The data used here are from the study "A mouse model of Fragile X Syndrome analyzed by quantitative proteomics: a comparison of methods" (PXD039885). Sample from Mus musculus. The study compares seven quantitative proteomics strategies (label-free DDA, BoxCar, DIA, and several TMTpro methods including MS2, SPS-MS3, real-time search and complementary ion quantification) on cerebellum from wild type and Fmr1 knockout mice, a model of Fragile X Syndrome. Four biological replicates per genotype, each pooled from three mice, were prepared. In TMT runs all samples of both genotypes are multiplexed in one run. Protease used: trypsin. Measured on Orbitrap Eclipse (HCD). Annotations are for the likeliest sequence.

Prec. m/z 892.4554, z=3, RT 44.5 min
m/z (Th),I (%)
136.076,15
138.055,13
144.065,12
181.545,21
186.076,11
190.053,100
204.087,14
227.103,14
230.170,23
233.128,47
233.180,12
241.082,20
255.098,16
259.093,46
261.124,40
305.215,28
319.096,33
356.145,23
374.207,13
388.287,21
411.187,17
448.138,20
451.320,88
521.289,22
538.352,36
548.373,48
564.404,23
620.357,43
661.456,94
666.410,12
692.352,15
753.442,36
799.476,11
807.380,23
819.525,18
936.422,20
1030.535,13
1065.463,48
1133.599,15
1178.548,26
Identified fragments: 451.32 = y1; 538.35 = y2; 666.41 = y3; 753.44 = y4; 692.35 = b4; 807.38 = b5; 936.42 = b6; 1065.46 = b7; 1178.55 = b8; 305.22 = whole tag
Possible identities:
#1 (+304.21)-NSADDEELTNDSLTLSQSK(+304.21)	almost certain, 99%
Modified residues: a TMTpro tag on the N-terminus and a TMTpro tag on K19
Error: +0.5 ppm
Explained intensity: 29%
Source protein: PHD finger protein 14 (Phf14, Q9D4H9)
Neutral mass: 2674.344 Da
Residues whose order the peaks leave open: N1-D4, T9-L15